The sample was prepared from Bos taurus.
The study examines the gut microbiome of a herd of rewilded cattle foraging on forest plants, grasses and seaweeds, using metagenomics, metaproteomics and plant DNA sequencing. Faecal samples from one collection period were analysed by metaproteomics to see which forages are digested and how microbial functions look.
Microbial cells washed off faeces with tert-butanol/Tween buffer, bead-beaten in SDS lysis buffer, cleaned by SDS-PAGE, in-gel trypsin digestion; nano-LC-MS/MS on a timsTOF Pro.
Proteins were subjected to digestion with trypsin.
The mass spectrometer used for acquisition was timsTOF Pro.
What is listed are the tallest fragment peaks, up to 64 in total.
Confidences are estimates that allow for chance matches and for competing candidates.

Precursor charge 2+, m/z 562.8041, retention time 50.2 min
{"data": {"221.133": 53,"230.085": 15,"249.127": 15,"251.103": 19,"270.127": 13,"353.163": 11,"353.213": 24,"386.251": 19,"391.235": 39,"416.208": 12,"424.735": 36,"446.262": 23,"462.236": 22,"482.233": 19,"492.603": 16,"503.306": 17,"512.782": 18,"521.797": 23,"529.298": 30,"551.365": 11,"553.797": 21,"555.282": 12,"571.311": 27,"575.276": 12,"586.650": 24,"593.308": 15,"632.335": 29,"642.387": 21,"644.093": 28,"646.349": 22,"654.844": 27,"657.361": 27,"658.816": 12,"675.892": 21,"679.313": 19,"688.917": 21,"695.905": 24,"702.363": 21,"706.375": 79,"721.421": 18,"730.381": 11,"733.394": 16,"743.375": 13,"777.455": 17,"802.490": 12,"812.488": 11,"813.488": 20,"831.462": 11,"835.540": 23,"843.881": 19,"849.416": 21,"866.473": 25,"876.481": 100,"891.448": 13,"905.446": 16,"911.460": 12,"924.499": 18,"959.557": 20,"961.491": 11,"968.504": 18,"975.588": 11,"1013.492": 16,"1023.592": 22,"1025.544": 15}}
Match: TFGLLM[Oxidation]EGLK (0.90)
Mods: oxidation on M6 | Chemical formula: C51H85N11O15S | Calculated mass: 1123.5947 Da | Precursor mass error: -1.0 ppm | Share of listed intensity explained: 29% | Backbone bonds with an ion: 4 of 9 | Protein match: Ectonucleotide pyrophosphatase/phosphodiesterase family member 3 (ENPP3, P15396) | Location: 348-357 | Species: Bos taurus | Precursor neutral mass: 1123.594 Da | Residues whose order the peaks leave open: T1-F2, G3-L4, E7-K10
Fragment annotation: a_2 at 221.133, b_2 at 249.127, y_4 at 446.262, y_5-64 at 529.298, parent-18^2 at 553.797, y_5-18 at 575.276, y_5 at 593.308, y_6-64 at 642.387, y_6 at 706.375, y_8-64 at 812.488, y_8 at 876.481, y_9-64 at 959.557